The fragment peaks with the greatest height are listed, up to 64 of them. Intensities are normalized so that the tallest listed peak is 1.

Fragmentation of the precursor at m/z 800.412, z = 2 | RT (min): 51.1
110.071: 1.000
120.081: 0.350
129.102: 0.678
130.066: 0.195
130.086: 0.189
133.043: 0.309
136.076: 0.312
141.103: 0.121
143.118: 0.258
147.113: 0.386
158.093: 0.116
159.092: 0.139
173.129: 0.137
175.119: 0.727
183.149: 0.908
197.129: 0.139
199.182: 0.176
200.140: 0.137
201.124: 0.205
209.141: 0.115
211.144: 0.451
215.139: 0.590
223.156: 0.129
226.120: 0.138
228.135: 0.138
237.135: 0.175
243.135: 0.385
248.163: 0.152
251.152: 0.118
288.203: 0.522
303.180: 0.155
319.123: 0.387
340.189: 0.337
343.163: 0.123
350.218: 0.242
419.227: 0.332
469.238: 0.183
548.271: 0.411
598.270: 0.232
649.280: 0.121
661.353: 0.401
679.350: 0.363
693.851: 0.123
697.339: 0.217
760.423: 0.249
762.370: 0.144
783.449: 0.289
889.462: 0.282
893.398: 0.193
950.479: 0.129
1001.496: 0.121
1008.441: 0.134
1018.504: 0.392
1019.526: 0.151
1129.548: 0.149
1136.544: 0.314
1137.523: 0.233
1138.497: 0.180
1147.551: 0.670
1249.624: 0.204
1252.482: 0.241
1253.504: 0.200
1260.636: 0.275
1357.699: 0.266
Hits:
1. LEPLEEEVIEGNTK (secure, 99%)
Monoisotopic mass: 1598.8039 Da
Backbone bonds with an ion: 11 of 13
From protein: N-terminal EF-hand calcium-binding protein 1 (NECAB1, G1SF40)
Residues the ladder does not order: L1-E2, G11-N12
Explained peaks: y(1)-H2O (129.102); y(1)-NH3 (130.086); y(1) (147.113); a(2) (215.139); b(2) (243.135); y(2) (248.163); b(3) (340.189); y(4) (419.227); y(5) (548.271); internal PLEEE (598.270); y(6) (661.353); y(12)^2 (679.350); internal PLEEEV (697.339); y(7) (760.423); y(8) (889.462); y(9) (1018.504); y(10)-H2O (1129.548); y(10) (1147.551); y(11) (1260.636); y(12) (1357.699)

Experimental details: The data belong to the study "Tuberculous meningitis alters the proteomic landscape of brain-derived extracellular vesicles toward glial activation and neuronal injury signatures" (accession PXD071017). Material from Oryctolagus cuniculus was analysed. Cleavage enzyme: trypsin. Measurements were performed with Orbitrap Exploris 240 as the instrument.